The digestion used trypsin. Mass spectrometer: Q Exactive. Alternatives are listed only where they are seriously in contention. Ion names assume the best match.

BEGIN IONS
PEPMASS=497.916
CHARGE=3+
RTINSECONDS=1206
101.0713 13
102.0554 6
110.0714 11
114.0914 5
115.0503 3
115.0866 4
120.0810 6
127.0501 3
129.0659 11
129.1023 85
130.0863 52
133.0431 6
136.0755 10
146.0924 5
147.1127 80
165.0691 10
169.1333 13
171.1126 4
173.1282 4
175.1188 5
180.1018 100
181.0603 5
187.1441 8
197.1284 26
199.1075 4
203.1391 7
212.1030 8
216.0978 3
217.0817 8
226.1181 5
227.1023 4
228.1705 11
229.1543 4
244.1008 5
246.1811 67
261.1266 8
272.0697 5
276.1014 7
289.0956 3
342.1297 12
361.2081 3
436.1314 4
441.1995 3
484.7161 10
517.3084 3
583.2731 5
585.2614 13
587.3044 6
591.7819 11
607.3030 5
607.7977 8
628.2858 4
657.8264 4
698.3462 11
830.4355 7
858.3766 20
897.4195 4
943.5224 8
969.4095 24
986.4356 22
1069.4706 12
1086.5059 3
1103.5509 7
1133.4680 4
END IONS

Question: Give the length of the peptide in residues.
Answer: 12 residues long.

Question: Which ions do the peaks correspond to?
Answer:
m/z 147.1127: y_1 +K
m/z 246.1811: y_2 +V
m/z 361.2081: y_3 +D
m/z 587.3044: y_5 +PE
m/z 830.4355: y_7 +SR
m/z 943.5224: y_8 +L
m/z 1103.5509: y_9 +C[Carbamidomethyl]
m/z 261.1266: b_2 +LM[Oxidation]
m/z 129.1023: y_1-H2O
m/z 130.0863: y_1-NH3
m/z 228.1705: y_2-H2O
m/z 229.1543: y_2-NH3
m/z 607.3030: y_10-H2O(2+)
m/z 607.7977: y_10-NH3(2+)
m/z 197.1284: b_2-CH4SO
m/z 342.1297: internal PED
m/z 436.1314: internal M[Oxidation]QC[Carbamidomethyl]
m/z 441.1995: internal PEDV
m/z 101.0713: immonium Q
m/z 102.0554: immonium E
m/z 133.0431: immonium C(cam)

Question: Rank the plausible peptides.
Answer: LM[Oxidation]QC[Carbamidomethyl]LSRPEDVK, probability 0.99

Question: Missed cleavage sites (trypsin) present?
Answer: No.

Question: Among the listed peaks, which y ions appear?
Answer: y1, y2, y3, y5, y7, y8 and y9.

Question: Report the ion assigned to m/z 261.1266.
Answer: m/z: 261.1266 | Ion: b_2 | Description: the first 2 residues (LM), charge 1+